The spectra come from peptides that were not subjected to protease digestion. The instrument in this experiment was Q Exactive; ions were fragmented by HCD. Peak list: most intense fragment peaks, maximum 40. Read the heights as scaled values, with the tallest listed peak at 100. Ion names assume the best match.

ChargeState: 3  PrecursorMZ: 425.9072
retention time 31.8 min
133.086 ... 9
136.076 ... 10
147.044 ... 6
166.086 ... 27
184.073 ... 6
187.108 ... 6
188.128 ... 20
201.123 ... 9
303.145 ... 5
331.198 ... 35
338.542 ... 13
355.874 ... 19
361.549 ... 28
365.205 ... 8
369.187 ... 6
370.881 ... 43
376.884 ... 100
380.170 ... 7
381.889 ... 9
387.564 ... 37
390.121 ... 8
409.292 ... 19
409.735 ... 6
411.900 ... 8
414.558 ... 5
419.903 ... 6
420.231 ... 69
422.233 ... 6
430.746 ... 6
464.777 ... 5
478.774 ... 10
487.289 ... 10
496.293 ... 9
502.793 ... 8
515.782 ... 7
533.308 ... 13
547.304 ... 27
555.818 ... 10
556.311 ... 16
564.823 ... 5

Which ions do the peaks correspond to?
166.086 (y1 +F), 303.145 (y2 +H), 502.793 (y7^2), 387.564 (y8^3 +R), 430.746 (b6^2), 487.289 (b7^2 +L), 555.818 (b8^2 +H), 422.233 (b6-17^2), 478.774 (b7-17^2), 547.304 (b8-17^2), 419.903 (precursor-18^3), 420.231 (precursor-17^3), 136.076 (immonium Y)

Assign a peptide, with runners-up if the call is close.
1) DRYLRRLHF (99%)